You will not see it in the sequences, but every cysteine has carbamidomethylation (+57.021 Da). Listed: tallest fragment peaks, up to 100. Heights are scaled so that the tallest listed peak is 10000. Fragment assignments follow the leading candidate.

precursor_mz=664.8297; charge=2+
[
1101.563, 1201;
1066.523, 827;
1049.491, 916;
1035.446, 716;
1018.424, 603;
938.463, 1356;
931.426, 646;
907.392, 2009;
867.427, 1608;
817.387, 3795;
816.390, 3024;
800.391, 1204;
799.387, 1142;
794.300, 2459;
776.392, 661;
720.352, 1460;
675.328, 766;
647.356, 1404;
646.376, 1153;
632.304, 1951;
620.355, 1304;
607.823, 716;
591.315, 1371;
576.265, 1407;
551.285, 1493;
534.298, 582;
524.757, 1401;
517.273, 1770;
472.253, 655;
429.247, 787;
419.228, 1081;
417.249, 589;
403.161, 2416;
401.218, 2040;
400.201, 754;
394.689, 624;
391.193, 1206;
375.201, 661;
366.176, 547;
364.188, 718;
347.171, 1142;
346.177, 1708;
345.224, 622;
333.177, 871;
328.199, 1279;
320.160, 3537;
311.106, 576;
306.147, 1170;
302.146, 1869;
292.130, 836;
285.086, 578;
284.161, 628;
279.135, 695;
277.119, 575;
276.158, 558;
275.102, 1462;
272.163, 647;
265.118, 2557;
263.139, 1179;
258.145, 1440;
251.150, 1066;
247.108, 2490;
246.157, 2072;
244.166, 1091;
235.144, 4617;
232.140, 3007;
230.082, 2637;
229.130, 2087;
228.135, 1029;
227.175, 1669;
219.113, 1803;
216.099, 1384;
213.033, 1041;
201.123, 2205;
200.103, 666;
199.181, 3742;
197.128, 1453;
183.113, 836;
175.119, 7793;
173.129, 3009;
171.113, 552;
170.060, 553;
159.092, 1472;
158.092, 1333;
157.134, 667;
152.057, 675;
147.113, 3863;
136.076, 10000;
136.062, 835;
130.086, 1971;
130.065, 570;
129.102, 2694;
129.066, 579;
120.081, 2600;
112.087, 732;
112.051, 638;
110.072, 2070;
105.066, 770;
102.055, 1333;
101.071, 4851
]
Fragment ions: 147.113 y1, 417.249 y4, 591.315 y6, 720.352 y7, 867.427 y8, 938.463 y9, 1066.523 y10, 263.139 b2, 391.193 b3, 129.102 y1-H2O, 130.086 y1-NH3, 1049.491 y10-NH3, 524.757 y10-H2O++, 235.144 a2, 347.171 QAF internal, 101.071 imm Q, 102.055 imm E, 120.081 imm F, 136.076 imm Y
Best match: YVQAFESSGNVK
ID confidence: almost certain
Not ruled out: none found
Share of listed intensity explained: 28%; Bond coverage: 7 of 11; Source protein: Target of rapamycin homolog (let-363, Q95Q95); Position in protein: 2260-2271; Observed mass: 1327.645 Da

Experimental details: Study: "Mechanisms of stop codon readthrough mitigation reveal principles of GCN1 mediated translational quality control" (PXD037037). Species listed for the study: Caenorhabditis elegans and Homo sapiens. The sample was digested using trypsin. Spectra from Q Exactive HF, fragmentation method HCD.